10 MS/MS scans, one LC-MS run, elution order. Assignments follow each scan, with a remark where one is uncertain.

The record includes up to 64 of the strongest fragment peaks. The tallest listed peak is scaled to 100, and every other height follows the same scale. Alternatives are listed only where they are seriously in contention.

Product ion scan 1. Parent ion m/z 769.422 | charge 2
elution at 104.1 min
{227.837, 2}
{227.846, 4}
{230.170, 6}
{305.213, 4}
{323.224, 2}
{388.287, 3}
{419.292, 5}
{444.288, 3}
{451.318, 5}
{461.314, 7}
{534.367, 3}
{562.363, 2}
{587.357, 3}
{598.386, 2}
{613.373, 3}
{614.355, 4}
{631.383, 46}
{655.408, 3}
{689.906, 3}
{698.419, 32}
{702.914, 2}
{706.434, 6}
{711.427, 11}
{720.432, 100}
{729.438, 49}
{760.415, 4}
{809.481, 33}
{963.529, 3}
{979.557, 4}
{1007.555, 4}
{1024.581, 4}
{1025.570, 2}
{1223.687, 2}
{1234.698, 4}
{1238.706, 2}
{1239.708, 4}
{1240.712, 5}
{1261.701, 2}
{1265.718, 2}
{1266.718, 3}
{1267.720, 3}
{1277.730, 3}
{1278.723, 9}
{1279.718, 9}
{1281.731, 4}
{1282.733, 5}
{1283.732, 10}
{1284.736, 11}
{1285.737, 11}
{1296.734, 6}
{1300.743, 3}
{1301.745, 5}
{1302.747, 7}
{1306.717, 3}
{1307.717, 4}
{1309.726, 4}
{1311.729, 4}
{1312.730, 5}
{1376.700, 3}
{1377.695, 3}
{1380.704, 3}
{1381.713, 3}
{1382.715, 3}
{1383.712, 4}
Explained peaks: {"451.318": "y1 +K[+304.2071]", "598.386": "y2 +F", "655.408": "y3 +G", "809.481": "y5 +PG", "461.314": "b1 +[+304.2071]-R", "562.363": "b2 +T", "979.557": "y7-H3PO4", "631.383": "b3-H3PO4", "534.367": "a2", "720.432": "p-H3PO4++", "760.415": "p-H2O++", "305.213": "intact tag"}
Ranking:
1. [+304.2071]-RTS[+79.9663]PGGFK[+304.2071]	near certain, 98%

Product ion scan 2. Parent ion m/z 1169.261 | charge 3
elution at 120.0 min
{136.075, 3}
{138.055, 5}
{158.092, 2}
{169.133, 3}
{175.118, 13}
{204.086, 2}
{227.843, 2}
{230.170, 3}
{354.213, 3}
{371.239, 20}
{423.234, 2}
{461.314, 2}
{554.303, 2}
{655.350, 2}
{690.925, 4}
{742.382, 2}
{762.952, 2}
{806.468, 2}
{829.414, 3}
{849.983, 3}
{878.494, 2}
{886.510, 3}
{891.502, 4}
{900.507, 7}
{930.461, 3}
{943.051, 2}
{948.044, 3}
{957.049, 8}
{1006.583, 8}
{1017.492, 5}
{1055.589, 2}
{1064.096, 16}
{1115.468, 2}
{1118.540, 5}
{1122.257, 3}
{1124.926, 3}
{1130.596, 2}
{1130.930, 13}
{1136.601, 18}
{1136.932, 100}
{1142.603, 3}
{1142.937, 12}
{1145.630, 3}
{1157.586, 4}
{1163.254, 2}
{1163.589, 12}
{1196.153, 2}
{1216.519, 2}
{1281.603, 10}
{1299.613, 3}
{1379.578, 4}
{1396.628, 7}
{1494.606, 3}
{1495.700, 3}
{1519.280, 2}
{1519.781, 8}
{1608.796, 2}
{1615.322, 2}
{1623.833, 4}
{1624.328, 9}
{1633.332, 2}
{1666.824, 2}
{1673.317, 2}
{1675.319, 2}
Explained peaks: {"175.118": "y1 +R", "371.239": "y3 +PV", "1115.468": "y11", "1216.519": "y12 +T", "1379.578": "y13 +Y", "1494.606": "y14 +D", "461.314": "b1 +[+304.2071]-R", "690.925": "b7++", "762.952": "b9++ +GS", "806.468": "b10++ +S", "849.983": "b11++ +S", "900.507": "b12++ +T", "957.049": "b13++ +L", "1006.583": "b14++ +V", "1064.096": "b15++ +D", "1145.630": "b16++ +Y", "1196.153": "b17++ +T", "158.092": "y1-NH3", "354.213": "y3-NH3", "554.303": "y6-H3PO4", "655.350": "y7-H3PO4", "742.382": "y8-H3PO4", "829.414": "y9-H3PO4", "930.461": "y10-H3PO4", "1017.492": "y11-H3PO4", "1118.540": "y12-H3PO4", "1281.603": "y13-H3PO4", "1396.628": "y14-H3PO4", "1495.700": "y15-H3PO4", "1608.796": "y16-H3PO4", "891.502": "b12-H2O++", "948.044": "b13-H2O++", "1055.589": "b15-NH3++", "1519.280": "b25-H3PO4++", "1136.601": "p-H3PO4+++", "1163.254": "p-H2O+++", "1163.589": "p-NH3+++", "136.075": "immonium Y", "1519.781": "b25-H3PO4++ M+1"}
Ranking:
1. [+304.2071]-RK[+304.2071]VTGTEGSSSTLVDYTSTSSTGGS[+79.9663]PVR	very likely, 95%

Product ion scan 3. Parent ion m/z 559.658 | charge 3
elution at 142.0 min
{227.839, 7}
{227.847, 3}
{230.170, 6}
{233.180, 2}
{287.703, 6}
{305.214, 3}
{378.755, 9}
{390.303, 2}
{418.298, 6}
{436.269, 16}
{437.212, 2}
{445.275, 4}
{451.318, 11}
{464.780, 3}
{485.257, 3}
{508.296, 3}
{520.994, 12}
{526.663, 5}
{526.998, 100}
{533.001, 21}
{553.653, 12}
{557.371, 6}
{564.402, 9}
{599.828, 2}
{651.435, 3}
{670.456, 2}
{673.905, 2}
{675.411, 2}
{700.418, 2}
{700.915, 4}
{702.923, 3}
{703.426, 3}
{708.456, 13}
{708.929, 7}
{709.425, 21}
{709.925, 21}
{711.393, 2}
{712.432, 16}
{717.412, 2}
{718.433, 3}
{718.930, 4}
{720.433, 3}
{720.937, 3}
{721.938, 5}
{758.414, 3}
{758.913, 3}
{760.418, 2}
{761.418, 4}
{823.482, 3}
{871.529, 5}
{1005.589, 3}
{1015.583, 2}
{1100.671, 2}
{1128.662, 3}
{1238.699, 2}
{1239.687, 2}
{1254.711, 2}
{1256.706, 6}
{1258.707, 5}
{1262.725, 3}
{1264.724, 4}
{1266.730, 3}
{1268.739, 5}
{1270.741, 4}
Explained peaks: {"451.318": "y1 +K[+304.2071]", "564.402": "y2 +L", "651.435": "y3 +S", "708.456": "y4 +G", "823.482": "y5 +D", "418.298": "b1 +[+304.2071]-I", "287.703": "b2++ +R", "485.257": "b5++ +LS[+79.9663]D", "1005.589": "y7-H3PO4", "557.371": "b2-NH3", "670.456": "b3-NH3", "378.755": "b4-H3PO4++", "871.529": "b5-H3PO4", "436.269": "b5-H3PO4++", "464.780": "b6-H3PO4++", "1015.583": "b7-H3PO4", "508.296": "b7-H3PO4++", "1128.662": "b8-H3PO4", "390.303": "a1", "526.998": "p-H3PO4+++", "553.653": "p-H2O+++", "305.214": "intact tag"}
Ranking:
1. [+304.2071]-IRLS[+79.9663]DGSLK[+304.2071]	near certain, 99%

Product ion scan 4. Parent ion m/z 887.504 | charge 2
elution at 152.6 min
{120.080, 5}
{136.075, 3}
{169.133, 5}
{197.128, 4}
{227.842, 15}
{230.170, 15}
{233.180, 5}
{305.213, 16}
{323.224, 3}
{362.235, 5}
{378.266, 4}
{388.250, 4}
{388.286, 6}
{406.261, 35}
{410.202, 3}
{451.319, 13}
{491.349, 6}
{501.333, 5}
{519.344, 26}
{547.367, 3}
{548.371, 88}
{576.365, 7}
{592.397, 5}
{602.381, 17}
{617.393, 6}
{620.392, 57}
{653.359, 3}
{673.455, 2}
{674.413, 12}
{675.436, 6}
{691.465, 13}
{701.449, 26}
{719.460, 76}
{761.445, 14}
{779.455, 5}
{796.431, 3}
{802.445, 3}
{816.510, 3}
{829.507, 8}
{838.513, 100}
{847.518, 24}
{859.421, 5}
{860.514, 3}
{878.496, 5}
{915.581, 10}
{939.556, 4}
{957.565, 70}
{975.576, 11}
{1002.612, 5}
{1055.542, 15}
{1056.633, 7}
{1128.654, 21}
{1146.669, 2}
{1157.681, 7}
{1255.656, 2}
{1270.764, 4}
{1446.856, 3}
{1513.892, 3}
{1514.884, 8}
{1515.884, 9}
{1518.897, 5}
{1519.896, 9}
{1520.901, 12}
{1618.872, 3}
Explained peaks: {"451.319": "y1 +K[+304.2071]", "548.371": "y2 +P", "859.421": "y5 +SGS[+79.9663]", "1055.542": "y7 +PV", "1255.656": "y9 +TV", "406.261": "b1 +[+304.2071]-T", "519.344": "b2 +I", "620.392": "b3 +T", "719.460": "b4 +V", "816.510": "b5 +P", "915.581": "b6 +V", "1002.612": "b7 +S", "617.393": "y3-H3PO4", "674.413": "y4-H3PO4", "761.445": "y5-H3PO4", "860.514": "y6-H3PO4", "957.565": "y7-H3PO4", "1056.633": "y8-H3PO4", "1157.681": "y9-H3PO4", "1270.764": "y10-H3PO4", "501.333": "b2-H2O", "602.381": "b3-H2O", "701.449": "b4-H2O", "1128.654": "b9-H3PO4", "378.266": "a1", "491.349": "a2", "592.397": "a3", "691.465": "a4", "838.513": "p-H3PO4++", "878.496": "p-H2O++", "169.133": "internal-VP-CO", "197.128": "internal-VP", "305.213": "intact tag"}
Ranking:
1. [+304.2071]-TITVPVSGS[+79.9663]PK[+304.2071]	near certain, 99%

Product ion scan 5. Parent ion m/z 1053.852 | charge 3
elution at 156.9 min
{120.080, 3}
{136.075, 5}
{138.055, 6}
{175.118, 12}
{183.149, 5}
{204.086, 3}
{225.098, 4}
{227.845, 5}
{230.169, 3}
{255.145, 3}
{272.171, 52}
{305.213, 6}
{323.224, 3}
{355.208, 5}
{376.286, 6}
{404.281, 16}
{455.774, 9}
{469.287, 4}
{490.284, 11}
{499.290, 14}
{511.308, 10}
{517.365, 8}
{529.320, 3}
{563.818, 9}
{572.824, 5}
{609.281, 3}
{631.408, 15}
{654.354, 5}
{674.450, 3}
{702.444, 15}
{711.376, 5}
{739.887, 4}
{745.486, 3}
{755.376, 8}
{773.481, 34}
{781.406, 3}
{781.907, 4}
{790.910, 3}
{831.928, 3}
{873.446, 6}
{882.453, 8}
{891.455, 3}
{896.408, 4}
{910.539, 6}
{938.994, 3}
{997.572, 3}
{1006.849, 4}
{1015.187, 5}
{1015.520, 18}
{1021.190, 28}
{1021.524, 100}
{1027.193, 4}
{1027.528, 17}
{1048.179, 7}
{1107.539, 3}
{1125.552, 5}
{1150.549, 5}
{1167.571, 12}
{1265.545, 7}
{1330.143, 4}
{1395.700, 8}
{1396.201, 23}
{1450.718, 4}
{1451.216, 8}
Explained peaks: {"175.118": "y1 +R", "272.171": "y2 +P", "609.281": "y4 +RT[+79.9663]", "1265.545": "y10", "404.281": "b1 +[+304.2071]-V", "517.365": "b2 +I", "631.408": "b3 +N", "702.444": "b4 +A", "773.481": "b5 +A", "910.539": "b6 +H", "455.774": "b6++", "997.572": "b7 +S", "499.290": "b7++", "572.824": "b8++ +F", "654.354": "b9++ +Y", "711.376": "b10++ +N", "739.887": "b11++ +G", "891.455": "b14++ +TTT", "255.145": "y2-NH3", "355.208": "y3-H3PO4", "511.308": "y4-H3PO4", "755.376": "y6-H3PO4", "1167.571": "y10-H3PO4", "490.284": "b7-H2O++", "563.818": "b8-H2O++", "781.406": "b12-H2O++", "831.928": "b13-H2O++", "882.453": "b14-H2O++", "938.994": "b15-H2O++", "1395.700": "b23-H3PO4++", "376.286": "a1", "674.450": "a4", "745.486": "a5", "1021.190": "p-H3PO4+++", "1048.179": "p-NH3+++", "225.098": "internal-HS", "120.080": "immonium F", "136.075": "immonium Y", "305.213": "intact tag", "781.907": "b12-H2O++ M+1", "1021.524": "p-H3PO4+++ M+1", "1396.201": "b23-H3PO4++ M+1"}
Ranking:
1. [+304.2071]-VINAAHSFYNGTTTLPISDEDRT[+79.9663]PR	near certain, 98%

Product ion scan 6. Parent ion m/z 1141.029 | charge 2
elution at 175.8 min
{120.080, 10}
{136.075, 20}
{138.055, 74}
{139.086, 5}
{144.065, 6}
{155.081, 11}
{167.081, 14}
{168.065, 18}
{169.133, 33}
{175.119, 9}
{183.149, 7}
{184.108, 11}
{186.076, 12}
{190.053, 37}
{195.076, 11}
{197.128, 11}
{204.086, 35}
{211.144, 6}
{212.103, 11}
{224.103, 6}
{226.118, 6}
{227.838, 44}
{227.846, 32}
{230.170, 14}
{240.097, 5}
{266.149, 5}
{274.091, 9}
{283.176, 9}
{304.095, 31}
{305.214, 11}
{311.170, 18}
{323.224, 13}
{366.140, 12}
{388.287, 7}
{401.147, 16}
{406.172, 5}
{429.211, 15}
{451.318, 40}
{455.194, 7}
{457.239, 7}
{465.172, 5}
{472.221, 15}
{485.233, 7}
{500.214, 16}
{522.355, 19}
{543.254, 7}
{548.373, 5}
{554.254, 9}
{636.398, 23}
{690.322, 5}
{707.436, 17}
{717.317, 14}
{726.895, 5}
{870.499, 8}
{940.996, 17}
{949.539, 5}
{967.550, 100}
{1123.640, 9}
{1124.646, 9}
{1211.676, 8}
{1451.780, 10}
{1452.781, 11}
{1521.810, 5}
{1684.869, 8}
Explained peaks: {"451.318": "y1 +K[+304.2071]", "522.355": "y2 +A", "636.398": "y3 +N", "707.436": "y4 +A", "870.499": "y5 +Y", "967.550": "y6 +P", "1123.640": "y8 +GV", "1451.780": "y12", "190.053": "b1 +[+42.0106]-M[+15.9949]", "304.095": "b2 +N", "401.147": "b3 +P", "500.214": "b4 +V", "240.097": "b2-CH4SO", "472.221": "a4", "311.170": "internal-NPV", "485.233": "internal-PGSSGV", "136.075": "immonium Y", "305.214": "intact tag", "1124.646": "y8 M+1", "1452.781": "y12 M+1"}
Ranking:
1. [+42.0106]-M[+15.9949]NPVYS[+79.9663]PGSSGVPYANAK[+304.2071]	very likely, 90%

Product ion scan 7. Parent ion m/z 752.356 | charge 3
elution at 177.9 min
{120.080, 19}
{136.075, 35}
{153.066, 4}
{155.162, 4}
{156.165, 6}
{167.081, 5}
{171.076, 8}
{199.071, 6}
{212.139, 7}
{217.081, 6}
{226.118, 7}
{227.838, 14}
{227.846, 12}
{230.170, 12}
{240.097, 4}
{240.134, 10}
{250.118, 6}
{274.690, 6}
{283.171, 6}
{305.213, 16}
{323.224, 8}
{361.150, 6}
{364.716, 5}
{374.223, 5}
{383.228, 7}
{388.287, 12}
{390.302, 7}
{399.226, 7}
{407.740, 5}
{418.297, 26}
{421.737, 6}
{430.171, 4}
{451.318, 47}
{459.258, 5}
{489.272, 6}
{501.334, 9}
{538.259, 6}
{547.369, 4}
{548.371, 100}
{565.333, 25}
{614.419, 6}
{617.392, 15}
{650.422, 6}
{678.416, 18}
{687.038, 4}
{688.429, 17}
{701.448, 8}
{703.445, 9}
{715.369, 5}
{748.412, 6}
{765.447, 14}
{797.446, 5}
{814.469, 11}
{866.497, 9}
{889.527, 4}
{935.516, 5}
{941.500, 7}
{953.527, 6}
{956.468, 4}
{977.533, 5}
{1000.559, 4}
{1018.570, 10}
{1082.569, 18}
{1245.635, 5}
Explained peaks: {"451.318": "y1 +K[+304.2071]", "548.371": "y2 +P", "274.690": "y2++", "715.369": "y3 +S[+79.9663]", "418.297": "b1 +[+304.2071]-L", "565.333": "b2 +M[+15.9949]", "678.416": "b3 +L", "765.447": "b4 +S", "866.497": "b5 +T", "953.527": "b6 +S", "1082.569": "b7 +E", "1245.635": "b8 +Y", "617.392": "y3-H3PO4", "538.259": "y6-H3PO4++", "501.334": "b2-CH4SO", "614.419": "b3-CH4SO", "701.448": "b4-CH4SO", "889.527": "b6-CH4SO", "935.516": "b6-H2O", "1018.570": "b7-CH4SO", "390.302": "a1", "650.422": "a3", "199.071": "internal-SE-H2O", "217.081": "internal-SE", "136.075": "immonium Y", "305.213": "intact tag"}
Ranking:
1. [+304.2071]-LM[+15.9949]LSTSEYS[+79.9663]QS[+79.9663]PK[+304.2071]	very likely, 95%

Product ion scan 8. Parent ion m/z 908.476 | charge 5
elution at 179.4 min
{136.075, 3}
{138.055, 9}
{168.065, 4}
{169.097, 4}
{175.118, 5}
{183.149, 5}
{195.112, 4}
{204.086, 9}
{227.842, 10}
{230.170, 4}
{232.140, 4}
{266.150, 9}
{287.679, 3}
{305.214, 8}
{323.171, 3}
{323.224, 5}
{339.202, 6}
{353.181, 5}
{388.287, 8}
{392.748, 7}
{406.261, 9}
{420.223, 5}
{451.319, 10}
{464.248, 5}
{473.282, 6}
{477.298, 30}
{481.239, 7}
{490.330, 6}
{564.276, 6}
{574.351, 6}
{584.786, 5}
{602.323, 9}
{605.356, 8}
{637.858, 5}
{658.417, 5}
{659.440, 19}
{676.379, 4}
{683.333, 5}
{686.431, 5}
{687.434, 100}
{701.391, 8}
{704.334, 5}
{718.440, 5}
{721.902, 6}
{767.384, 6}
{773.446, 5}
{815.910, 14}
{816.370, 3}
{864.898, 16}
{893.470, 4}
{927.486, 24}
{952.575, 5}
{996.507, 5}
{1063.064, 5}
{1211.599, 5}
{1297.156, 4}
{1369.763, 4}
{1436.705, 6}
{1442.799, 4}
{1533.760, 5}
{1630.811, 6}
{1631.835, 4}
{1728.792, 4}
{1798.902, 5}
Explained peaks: {"175.118": "y1 +R", "232.140": "y2 +G", "473.282": "y4 +QL", "602.323": "y5 +E", "701.391": "y6 +V", "927.486": "y8 +PE", "464.248": "y8++", "816.370": "y14++", "1728.792": "y15 +P", "864.898": "y15++", "406.261": "b1 +[+304.2071]-T", "477.298": "b2 +A", "574.351": "b3 +P", "687.434": "b4 +L", "952.575": "b7 +PPA", "1369.763": "b11", "996.507": "y9-H3PO4", "1211.599": "y11-H3PO4", "1436.705": "y13-H3PO4", "1533.760": "y14-H3PO4", "767.384": "y14-H3PO4++", "1630.811": "y15-H3PO4", "815.910": "y15-H3PO4++", "1798.902": "y17-H3PO4", "659.440": "a4", "169.097": "internal-AP", "195.112": "internal-PP", "266.150": "internal-PPA", "323.171": "internal-PPQ", "339.202": "internal-PLQ", "353.181": "internal-PPAS", "420.223": "internal-PPPQ", "481.239": "internal-PPASQ", "490.330": "internal-GK[+304.2071]", "658.417": "internal-GK[+304.2071]PA", "305.214": "intact tag"}
Ranking:
1. [+304.2071]-TAPLPPASQTTPLQM[+15.9949]ALNGK[+304.2071]PAPPPQSQS[+79.9663]PEVEQLGR	very likely, 95%

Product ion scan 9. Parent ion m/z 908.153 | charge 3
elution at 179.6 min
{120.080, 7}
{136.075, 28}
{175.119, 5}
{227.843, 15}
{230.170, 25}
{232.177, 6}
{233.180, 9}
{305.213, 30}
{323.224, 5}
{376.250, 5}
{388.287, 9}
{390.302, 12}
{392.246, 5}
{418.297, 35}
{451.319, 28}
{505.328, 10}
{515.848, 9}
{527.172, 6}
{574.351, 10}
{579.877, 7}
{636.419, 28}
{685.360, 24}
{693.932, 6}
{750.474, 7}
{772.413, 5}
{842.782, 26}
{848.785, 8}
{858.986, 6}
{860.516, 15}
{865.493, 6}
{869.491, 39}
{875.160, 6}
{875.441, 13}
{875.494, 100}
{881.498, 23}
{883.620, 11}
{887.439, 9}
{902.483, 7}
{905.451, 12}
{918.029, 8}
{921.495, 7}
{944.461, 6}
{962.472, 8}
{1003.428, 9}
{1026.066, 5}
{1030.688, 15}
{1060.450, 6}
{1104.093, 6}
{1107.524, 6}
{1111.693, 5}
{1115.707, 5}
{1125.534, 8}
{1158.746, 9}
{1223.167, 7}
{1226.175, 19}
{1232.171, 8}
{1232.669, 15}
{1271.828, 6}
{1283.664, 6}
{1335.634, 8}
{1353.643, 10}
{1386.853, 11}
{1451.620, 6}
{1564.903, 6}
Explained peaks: {"451.319": "y1 +K[+304.2071]", "883.620": "y2 +K[+304.2071]", "1030.688": "y3 +F", "515.848": "y3++", "1158.746": "y4 +Q", "579.877": "y4++", "1271.828": "y5 +L", "636.419": "y5++", "1386.853": "y6 +D", "693.932": "y6++", "750.474": "y7++ +I", "860.516": "y9++ +GY", "918.029": "y10++ +D", "1026.066": "y12++ +TD", "418.297": "b1 +[+304.2071]-L", "505.328": "b2 +S", "1003.428": "b6", "1060.450": "b7 +G", "1451.620": "b10 +YID", "1104.093": "y14-H3PO4++", "574.351": "b3-H3PO4", "905.451": "b6-H3PO4", "962.472": "b7-H3PO4", "1125.534": "b8-H3PO4", "1353.643": "b10-H3PO4", "390.302": "a1", "875.494": "p-H3PO4+++", "902.483": "p-NH3+++", "120.080": "immonium F", "136.075": "immonium Y", "305.213": "intact tag"}
Ranking:
1. [+304.2071]-LSS[+79.9663]TDDGYIDLQFK[+304.2071]K[+304.2071]	very likely, 95%

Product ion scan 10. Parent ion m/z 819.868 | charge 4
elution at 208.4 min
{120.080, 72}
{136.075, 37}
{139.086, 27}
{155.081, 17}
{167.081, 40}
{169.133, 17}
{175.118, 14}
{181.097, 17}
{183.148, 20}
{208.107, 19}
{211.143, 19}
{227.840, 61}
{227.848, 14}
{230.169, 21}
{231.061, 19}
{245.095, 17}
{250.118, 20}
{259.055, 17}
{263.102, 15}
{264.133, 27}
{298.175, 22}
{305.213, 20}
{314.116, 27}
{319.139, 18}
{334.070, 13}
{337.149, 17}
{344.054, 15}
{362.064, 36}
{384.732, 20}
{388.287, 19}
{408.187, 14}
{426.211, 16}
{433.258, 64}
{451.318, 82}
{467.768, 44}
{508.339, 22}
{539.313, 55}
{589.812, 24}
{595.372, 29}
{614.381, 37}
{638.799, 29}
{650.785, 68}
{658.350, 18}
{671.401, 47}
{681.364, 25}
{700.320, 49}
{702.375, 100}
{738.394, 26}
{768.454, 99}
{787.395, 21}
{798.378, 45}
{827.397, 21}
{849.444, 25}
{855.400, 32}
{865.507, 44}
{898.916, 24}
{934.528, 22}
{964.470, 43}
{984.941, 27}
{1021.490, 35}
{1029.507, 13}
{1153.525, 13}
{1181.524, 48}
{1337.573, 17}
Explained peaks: {"451.318": "y1 +K[+304.2071]", "614.381": "y2 +Y", "671.401": "y3 +G", "768.454": "y4 +P", "384.732": "y4++", "865.507": "y5 +P", "433.258": "y5++", "638.799": "y8++ +PM[+15.9949]S[+79.9663]", "539.313": "b2 +[+304.2071]-YA", "702.375": "b3 +Y", "849.444": "b4 +F", "934.528": "y6-H3PO4", "467.768": "y6-H3PO4++", "589.812": "y8-H3PO4++", "738.394": "y11-H3PO4++", "155.081": "internal-PG", "183.148": "internal-PL-CO", "211.143": "internal-PL", "245.095": "internal-PM[+15.9949]", "298.175": "internal-PLS", "319.139": "internal-FNG", "120.080": "immonium F", "136.075": "immonium Y", "305.213": "intact tag"}
Ranking:
1. [+304.2071]-YAYFNGC[+57.0215]SS[+79.9663]PTAPLSPM[+15.9949]S[+79.9663]PPGYK[+304.2071]	toss-up, 45%
2. [+304.2071]-YAYFNGC[+57.0215]SSPTAPLS[+79.9663]PM[+15.9949]S[+79.9663]PPGYK[+304.2071]	long shot, 20%
3. [+304.2071]-YAYFNGC[+57.0215]S[+79.9663]SPTAPLSPM[+15.9949]S[+79.9663]PPGYK[+304.2071]	long shot, 10%
4. [+304.2071]-YAYFNGC[+57.0215]SSPT[+79.9663]APLSPM[+15.9949]S[+79.9663]PPGYK[+304.2071]	long shot, 10%
Localization is not certain.

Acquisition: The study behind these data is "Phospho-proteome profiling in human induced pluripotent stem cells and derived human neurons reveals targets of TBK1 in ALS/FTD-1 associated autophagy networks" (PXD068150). The sample was obtained from Homo sapiens. Cell pellets lysed in guanidine HCl, reduced, alkylated, LysC/trypsin digested, TMTpro 18-plex labelled and pooled; TiO2 phosphopeptide enrichment with flow-through kept; high-pH reversed-phase fractionation; Orbitrap LC-MS/MS with HCD MS2. Conditions of this sample: method: TMTpro 18-plex, Orbitrap HCD MS2. Protease for the digest: trypsin. Fragmentation method: HCD.